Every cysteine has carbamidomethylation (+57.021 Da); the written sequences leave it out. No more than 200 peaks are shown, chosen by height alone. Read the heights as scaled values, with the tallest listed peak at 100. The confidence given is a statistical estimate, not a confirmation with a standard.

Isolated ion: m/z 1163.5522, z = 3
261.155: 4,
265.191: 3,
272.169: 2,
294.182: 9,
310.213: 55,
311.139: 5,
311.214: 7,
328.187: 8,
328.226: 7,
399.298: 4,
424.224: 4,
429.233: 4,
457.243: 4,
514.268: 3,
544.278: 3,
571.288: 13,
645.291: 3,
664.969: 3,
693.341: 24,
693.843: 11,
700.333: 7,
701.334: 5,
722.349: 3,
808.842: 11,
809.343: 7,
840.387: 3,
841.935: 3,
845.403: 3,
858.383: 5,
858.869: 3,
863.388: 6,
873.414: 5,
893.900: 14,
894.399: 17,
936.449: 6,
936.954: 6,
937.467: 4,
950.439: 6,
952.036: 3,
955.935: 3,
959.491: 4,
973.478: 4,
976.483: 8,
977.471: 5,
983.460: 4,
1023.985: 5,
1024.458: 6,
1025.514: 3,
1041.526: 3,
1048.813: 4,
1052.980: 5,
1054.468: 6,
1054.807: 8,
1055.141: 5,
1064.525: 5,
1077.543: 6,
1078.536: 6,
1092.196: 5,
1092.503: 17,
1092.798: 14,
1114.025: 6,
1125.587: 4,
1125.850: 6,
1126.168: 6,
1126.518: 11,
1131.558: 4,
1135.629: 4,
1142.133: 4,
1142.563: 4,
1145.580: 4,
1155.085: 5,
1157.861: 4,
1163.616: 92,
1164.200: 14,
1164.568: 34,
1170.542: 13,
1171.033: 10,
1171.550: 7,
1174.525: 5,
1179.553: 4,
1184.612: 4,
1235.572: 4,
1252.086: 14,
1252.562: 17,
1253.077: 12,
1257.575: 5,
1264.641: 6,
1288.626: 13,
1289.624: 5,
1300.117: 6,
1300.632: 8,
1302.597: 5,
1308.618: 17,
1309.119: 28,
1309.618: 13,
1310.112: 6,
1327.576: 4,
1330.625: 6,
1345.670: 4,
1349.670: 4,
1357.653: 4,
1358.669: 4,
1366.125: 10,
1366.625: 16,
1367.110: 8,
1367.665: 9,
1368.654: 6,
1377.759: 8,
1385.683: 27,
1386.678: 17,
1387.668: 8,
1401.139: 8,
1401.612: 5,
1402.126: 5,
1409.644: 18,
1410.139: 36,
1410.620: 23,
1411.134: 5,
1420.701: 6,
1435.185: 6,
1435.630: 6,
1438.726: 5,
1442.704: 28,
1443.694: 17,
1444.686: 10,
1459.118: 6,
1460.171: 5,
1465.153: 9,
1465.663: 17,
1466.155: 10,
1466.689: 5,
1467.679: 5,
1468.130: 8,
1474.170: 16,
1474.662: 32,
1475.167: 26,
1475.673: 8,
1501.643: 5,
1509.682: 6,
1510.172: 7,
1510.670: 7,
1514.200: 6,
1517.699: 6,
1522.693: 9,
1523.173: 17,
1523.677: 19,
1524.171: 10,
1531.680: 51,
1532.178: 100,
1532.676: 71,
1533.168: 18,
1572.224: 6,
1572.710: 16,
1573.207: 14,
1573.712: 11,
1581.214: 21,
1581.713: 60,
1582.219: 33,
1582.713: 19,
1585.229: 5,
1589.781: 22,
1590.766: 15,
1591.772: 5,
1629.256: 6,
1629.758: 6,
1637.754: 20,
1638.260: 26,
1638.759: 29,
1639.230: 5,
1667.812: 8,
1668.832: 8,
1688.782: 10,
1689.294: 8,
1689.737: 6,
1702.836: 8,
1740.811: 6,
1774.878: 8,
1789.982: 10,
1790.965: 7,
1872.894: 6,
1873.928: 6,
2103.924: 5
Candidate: ITLVDESDLYNWEVAIFGPPNTLYEGGYFK with a calcium ion in place of two protons (+37.947 Da) (unlocalised) (good)
Source protein: Ubiquitin-conjugating enzyme E2 R2 (UBE2R2, Q712K3)
Observed mass: 3487.635 Da
Annotation: y26^2 iso1 (1532.178) | y26^2 iso2 (1532.676) | y27^2 iso1 (1581.713) | b3-H2O (310.213) | y26^2 (1531.680) | y24^2 iso1 (1410.139) | y27^2 iso2 (1582.219) | y25^2 iso1 (1474.662) | y28^2 iso2 (1638.759) | y22^2 iso1 (1309.119) | y13 (1442.704) | y12 (1385.683) | y28^2 iso1 (1638.260) | y25^2 iso2 (1475.167) | y12^2 (693.341) | y14 (1589.781) | y27^2 (1581.214) | y28^2 (1637.754) | y26-NH3^2 iso1 (1523.677) | y27^2 iso3 (1582.713) | y26^2 iso3 (1533.168) | y24^2 (1409.644) | y22^2 (1308.618) | y25-NH3^2 (1465.663) | y26-NH3^2 (1523.173) | y12 iso1 (1386.678) | y25^2 (1474.170) | y23^2 iso1 (1366.625) | y27-NH3^2 (1572.710) | y21^2 (1252.086) | y27-NH3^2 iso1 (1573.207) | y22^2 iso2 (1309.618) | y20^2 (1170.542) | y11 (1288.626) | y5 (571.288) | y12^2 iso1 (693.843) | y27-NH3^2 iso2 (1573.712) | y23^2 (1366.125) | y25-NH3^2 iso1 (1466.155) | y26-NH3^2 iso2 (1524.171) | y20^2 iso1 (1171.033) | y26-H2O^2 (1522.693) | y25-H2O^2 (1465.153) | y2 (294.182) | y12-H2O (1367.665) | y24-NH3^2 (1401.139) | int LVD (328.187) | y15 (1702.836) | y8 (976.483) | y25^2 iso3 (1475.673) | y6 (700.333) | b3-H2O iso1 (311.214) | b3 (328.226) | y9 (1077.543) | y28-NH3^2 iso1 (1629.758) | y29^3 (1125.850) | y22^2 iso3 (1310.112) | y22-NH3^2 (1300.117) | y27-H2O^2 (1572.224) | y7 (863.388) | y28-NH3^2 (1629.256) | b8 (873.414) | y11 iso1 (1289.624) | int YF (311.139) | y6 iso1 (701.334) | parent-NH3^3 (1157.861) | b10-H2O (1131.558) | y3 (457.243) | int TLVD (429.233) | y4 (514.268)

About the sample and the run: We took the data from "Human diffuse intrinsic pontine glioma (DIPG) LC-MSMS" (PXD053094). Taxon: Homo sapiens. Sample conditions: material: anti-Flag immunoprecipitate from whole-cell lysate; extract: Flag affinity pull-down, SDS-PAGE gel bands. The proteins had been digested by trypsin. Acquisition details: instrument Q Exactive HF, fragmentation HCD.